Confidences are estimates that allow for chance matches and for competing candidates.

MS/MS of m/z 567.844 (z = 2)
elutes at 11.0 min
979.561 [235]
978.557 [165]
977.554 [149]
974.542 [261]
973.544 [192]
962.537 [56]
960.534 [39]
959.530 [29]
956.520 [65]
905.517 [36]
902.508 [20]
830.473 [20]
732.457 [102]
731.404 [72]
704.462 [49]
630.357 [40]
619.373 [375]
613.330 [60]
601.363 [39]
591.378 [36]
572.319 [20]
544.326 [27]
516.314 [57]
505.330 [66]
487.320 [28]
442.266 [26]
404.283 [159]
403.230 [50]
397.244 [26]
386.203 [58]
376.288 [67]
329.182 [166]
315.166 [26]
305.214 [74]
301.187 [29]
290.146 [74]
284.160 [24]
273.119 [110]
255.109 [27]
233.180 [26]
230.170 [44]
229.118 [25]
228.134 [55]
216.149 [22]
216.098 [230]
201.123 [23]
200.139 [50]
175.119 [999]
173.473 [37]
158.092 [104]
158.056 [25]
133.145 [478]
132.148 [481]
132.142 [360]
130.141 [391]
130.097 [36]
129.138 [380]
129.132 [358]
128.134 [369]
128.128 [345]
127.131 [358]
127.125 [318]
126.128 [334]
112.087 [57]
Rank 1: [+304.2054]-VTNIIDR
How sure: 50%
Lower-ranked matches: [+304.2054]-VTNILDR (50%)
Precursor neutral mass: 1133.673 Da
Annotated peaks, taking the likeliest candidate: 112.09 is imm R-NH3 | 158.09 is y(1)-NH3 | 175.12 is y(1) | 273.12 is y(2)-NH3 | 290.15 is y(2) | 305.21 is tag ion | 329.18 is int(TNI) | 376.29 is a(1) | 386.20 is y(3)-NH3 | 403.23 is y(3) | 404.28 is b(1) | 442.27 is int(TNII) | 487.32 is b(2)-H2O | 505.33 is b(2) | 516.31 is y(4) | 591.38 is a(3) | 601.36 is b(3)-H2O | 613.33 is y(5)-NH3 | 619.37 is b(3) | 630.36 is y(5) | 704.46 is a(4) | 731.40 is y(6) | 732.46 is b(4)

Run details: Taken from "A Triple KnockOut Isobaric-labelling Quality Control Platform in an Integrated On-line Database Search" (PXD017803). Sampled organism(s): Saccharomyces cerevisiae. The study presents a quality control platform for isobaric-tag (TMTpro) quantification built on a Triple Knock-Out yeast digest standard, in which knockout channels reveal ratio compression from ion interference. Labelled standard digests are acquired with different acquisition methods to compare interference and instrument performance. The proteins had been digested by trypsin. Ions fragmented via HCD.